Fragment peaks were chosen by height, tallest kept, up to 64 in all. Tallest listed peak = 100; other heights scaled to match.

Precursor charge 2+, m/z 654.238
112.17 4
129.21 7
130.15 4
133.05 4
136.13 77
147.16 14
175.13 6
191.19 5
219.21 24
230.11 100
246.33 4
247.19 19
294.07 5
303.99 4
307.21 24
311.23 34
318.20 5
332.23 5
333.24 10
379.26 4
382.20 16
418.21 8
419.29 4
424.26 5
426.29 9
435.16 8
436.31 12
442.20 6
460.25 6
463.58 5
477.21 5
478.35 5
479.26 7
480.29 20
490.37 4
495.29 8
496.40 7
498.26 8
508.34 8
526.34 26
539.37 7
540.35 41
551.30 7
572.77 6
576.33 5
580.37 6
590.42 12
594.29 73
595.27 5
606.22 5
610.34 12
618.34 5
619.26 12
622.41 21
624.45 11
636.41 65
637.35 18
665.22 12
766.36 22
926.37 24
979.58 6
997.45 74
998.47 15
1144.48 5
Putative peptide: YM[+15.9949]AC[+57.0215]TNDEC[+57.0215]K (confidence 99%)
Explained intensity: 28%; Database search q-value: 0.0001; Order taken from the database: none
Labelled peaks: 129.21 y1-H2O, 147.16 y1, 307.21 y2, 311.23 b2, 333.24 y5++, 382.20 b3, 418.21 y3-H2O, 436.31 y3, 551.30 y4, 572.77 y9++, 665.22 y5, 766.36 y6, 926.37 y7, 997.45 y8, 998.47 y8 isotope

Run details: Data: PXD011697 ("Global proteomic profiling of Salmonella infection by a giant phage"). The protease used was trypsin. Run on Orbitrap Fusion Lumos. MS2 resolution: low (0.5 m/z tolerance).